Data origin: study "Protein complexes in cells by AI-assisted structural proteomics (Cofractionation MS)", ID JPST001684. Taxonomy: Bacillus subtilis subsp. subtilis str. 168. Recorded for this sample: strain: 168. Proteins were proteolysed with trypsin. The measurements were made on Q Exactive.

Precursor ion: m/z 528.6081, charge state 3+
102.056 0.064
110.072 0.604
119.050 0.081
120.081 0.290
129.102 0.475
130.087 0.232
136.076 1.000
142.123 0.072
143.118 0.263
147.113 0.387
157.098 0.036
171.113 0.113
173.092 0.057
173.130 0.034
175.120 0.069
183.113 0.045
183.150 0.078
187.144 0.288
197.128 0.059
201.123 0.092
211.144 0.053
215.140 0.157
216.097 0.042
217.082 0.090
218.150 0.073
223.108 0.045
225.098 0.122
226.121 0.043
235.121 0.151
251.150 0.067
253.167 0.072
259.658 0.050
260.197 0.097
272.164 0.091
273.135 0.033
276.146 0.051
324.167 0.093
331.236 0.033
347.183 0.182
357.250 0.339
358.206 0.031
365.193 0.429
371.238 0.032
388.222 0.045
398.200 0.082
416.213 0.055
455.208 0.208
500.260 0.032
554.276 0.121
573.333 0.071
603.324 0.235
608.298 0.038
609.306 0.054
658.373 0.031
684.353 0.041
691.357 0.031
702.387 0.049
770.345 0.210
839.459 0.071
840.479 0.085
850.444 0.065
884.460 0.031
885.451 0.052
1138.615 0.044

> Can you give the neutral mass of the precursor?
Result 1582.802 Da; calc: (m/z − 1.00728) × 3.

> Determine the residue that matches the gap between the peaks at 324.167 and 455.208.
The interval measures 131.041 and matches methionine (M), residue mass 131.040.

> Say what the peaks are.
y1 +K at 147.113, y2 +L at 260.197, y3 +P at 357.250, b2 +HS at 225.098, b3 +V at 324.167, b4 +M at 455.208, b5 +V at 554.276, b7 +TD at 770.345, y1-H2O at 129.102, y1-NH3 at 130.087, y6-NH3 at 684.353, Imm-H at 110.072

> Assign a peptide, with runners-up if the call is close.
HSVMVTDLQTDPLK
Match confidence: near certain, 99%
Not ruled out: none in contention

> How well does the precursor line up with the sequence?
Error 0.0 ppm vs. calculated m/z 528.6081.

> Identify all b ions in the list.
b2, b3, b4, b5 and b7.

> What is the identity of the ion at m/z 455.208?
The ion observed at m/z 455.208 is b4. It represents the first 4 residues (HSVM), charge 1+.